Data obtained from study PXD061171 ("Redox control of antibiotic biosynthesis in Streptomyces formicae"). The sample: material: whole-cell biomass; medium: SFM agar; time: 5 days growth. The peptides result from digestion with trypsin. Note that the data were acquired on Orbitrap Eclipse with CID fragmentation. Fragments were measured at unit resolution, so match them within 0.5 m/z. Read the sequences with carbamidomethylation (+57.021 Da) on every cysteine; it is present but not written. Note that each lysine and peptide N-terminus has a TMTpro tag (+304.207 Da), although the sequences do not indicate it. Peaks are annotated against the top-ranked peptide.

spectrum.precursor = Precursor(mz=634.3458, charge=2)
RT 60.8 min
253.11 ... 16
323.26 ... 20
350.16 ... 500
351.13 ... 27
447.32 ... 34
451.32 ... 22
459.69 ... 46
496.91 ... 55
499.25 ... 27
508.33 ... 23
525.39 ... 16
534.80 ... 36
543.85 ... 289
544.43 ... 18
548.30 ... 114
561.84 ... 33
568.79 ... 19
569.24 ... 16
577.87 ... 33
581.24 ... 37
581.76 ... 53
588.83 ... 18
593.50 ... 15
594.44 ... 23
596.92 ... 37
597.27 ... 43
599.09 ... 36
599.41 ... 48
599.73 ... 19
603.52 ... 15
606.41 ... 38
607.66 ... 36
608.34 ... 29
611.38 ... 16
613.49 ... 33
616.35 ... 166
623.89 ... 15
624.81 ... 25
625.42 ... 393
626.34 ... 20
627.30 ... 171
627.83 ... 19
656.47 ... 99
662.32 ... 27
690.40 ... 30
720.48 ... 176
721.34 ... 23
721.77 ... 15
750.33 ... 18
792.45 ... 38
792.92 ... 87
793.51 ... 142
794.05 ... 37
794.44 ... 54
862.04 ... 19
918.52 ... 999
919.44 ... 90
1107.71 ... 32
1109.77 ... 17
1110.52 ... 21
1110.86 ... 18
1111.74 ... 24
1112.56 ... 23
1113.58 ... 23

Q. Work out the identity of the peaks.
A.
* 918.52 = b6
* 350.16 = y3
* 625.42 = parent-H2O²⁺
* 720.48 = b4
* 548.30 = y5
* 919.44 = b6 M+1
* 606.41 = b3
* 662.32 = y6
* 351.13 = y3 M+1
* 721.34 = b4 M+1
* 451.32 = y4
* 253.11 = y2

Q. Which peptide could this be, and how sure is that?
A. TLSNPTPAY, probability 99%

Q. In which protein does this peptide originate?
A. Heparin binding hemagglutinin HbhA (KY5_3754c, A0A291QAW6), residues 10 to 18.